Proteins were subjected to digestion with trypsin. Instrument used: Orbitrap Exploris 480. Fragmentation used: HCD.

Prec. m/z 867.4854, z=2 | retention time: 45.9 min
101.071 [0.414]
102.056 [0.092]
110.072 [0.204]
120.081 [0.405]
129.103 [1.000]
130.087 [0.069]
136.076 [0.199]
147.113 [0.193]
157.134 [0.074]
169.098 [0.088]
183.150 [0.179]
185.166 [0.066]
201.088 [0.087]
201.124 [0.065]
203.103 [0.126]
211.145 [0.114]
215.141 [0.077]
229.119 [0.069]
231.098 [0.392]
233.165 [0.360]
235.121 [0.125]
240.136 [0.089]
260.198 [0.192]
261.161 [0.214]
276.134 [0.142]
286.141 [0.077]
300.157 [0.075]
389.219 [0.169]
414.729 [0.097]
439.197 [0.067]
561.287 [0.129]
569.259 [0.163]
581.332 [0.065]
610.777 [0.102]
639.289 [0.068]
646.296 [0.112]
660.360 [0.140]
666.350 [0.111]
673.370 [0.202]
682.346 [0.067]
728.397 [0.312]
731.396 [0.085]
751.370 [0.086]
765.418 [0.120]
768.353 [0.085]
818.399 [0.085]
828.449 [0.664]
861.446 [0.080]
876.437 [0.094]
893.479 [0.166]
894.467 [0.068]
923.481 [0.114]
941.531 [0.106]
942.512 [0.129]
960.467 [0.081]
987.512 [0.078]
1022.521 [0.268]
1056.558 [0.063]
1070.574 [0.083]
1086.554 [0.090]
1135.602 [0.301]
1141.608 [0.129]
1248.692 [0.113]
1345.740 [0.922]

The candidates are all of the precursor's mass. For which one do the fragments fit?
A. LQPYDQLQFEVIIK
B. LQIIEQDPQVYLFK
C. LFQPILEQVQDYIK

(C)
Ion types: b and y; matched: 2 for A, 1 for B and 12 for C.

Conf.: 99%
Annotated peaks: 147.11 = y1, 260.20 = y2, 666.35 = y5, 765.42 = y6, 893.48 = y7, 1022.52 = y8, 1135.60 = y9, 1248.69 = y10, 1345.74 = y11, 673.37 = y11++, 261.16 = b2, 389.22 = b3, 129.10 = y1-H2O, 130.09 = y1-NH3, 876.44 = y7-NH3, 728.40 = y12-H2O++, 233.17 = a2, 183.15 = internal-PI-CO, 211.15 = internal-PI, 276.13 = internal-FQ, 581.33 = internal-PILEQ, 101.07 = Imm-Q, 102.06 = Imm-E, 120.08 = Imm-F, 136.08 = Imm-Y